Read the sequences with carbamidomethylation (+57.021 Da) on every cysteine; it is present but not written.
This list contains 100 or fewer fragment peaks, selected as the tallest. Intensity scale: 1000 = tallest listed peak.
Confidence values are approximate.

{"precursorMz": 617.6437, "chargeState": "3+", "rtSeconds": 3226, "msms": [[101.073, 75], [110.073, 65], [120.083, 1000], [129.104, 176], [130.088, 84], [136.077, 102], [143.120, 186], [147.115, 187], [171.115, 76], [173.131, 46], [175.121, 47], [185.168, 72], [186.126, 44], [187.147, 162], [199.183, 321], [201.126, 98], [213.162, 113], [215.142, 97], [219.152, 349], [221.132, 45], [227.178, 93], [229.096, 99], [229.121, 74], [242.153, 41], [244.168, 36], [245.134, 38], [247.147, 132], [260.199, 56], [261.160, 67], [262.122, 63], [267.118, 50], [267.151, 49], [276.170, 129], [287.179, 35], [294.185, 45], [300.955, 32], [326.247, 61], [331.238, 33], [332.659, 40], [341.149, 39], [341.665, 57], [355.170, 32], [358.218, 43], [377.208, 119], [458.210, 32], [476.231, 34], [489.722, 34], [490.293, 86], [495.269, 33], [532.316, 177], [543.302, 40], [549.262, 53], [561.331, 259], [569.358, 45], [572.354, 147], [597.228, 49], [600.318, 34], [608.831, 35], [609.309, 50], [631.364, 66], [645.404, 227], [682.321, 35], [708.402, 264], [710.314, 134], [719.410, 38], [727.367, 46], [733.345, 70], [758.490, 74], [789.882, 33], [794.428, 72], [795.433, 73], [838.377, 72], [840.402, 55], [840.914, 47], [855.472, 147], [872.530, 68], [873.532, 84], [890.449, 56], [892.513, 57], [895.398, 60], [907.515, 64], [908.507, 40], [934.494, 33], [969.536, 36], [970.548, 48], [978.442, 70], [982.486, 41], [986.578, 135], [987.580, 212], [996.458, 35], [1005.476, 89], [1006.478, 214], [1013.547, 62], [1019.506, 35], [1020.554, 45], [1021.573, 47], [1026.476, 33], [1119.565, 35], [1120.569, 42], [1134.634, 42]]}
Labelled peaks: imm. Q at 101.073, imm. H at 110.073, imm. F at 120.083, y1-H2O at 129.104, y1-NH3 at 130.088, y1 at 147.115, y3 at 377.208, b10-H2O++ at 489.722, y4 at 490.293, y5 at 561.331, b6 at 597.228, a7 at 682.321, y6 at 708.402, b7 at 710.314, b8 at 838.377, y7 at 855.472, b9 at 895.398, b10-H2O at 978.442, b10 at 996.458, y9 at 1013.547
Top hit: DGTEHGIQGTFFALTEK - 99%
Molecular formula: C82H123N21O28
Monoisotopic mass: 1849.8846 Da
Error: +13.3 ppm
Backbone bonds with an ion: 10 of 16
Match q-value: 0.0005
Observed mass: 1849.909 Da
Residues whose order the peaks leave open: D1-G6, T15-E16
Likely interfering peptide: VFNNLISNALK (2+), giving b2 at 247.147, y2 at 260.199, y3 at 331.238, y5 at 532.316, y6 at 645.404, y7 at 758.490, y8 at 872.530, y9 at 986.578

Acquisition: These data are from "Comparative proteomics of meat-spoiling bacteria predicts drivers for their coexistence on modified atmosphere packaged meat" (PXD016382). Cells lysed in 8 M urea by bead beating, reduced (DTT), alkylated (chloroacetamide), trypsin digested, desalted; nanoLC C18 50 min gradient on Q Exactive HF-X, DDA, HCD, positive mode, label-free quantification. Recorded for this sample: material: bacterial cells; medium: meat simulation medium; time: exponential growth phase. The protease used was trypsin. Mass spectrometer: Q Exactive HF-X. Fragmentation method: HCD.